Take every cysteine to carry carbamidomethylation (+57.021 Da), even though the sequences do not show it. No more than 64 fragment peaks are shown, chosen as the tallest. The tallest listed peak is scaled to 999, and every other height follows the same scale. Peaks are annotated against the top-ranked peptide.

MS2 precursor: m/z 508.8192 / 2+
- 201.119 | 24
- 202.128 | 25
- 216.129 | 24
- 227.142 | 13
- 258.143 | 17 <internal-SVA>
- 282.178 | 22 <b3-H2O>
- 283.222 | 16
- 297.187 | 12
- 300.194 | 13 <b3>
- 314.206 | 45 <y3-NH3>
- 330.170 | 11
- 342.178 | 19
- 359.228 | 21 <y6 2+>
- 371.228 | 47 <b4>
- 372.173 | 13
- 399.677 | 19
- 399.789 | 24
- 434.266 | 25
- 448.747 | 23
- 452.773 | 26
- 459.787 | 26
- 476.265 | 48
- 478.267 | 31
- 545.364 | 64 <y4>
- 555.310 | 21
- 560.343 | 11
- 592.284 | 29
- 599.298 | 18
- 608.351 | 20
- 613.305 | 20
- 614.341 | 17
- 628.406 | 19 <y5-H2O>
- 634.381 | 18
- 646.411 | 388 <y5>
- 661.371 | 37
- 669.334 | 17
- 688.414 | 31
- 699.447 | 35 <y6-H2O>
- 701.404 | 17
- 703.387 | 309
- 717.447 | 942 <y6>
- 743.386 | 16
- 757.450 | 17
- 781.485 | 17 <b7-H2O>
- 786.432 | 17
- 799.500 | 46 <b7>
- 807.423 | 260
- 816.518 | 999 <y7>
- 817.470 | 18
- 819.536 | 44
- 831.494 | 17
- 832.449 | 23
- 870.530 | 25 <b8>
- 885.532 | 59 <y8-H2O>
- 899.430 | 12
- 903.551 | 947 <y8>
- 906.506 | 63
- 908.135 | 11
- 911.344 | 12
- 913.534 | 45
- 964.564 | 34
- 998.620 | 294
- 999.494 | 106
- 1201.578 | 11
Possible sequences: {"LSVATK[+86.0368]IAK": "90%"}
Chemical formula: C46H85N11O14
Calculated mass: 1015.6277 Da
Precursor mass error: -3.8 ppm
Intensity explained: 66%
Bond coverage: 7 of 8
Protein match: Acetyl-coenzyme A synthetase 2-like, mitochondrial (Acss1, Q99NB1)
Species: Mus musculus
Observed mass: 1015.624 Da
Residues whose order the peaks leave open: K6-I7

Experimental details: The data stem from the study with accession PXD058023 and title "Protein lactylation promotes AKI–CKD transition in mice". Biological source: Mus musculus. Digested with trypsin. Measured on timsTOF Pro. Fragment peaks have been charge-reduced to 1+ wherever their charge could be determined.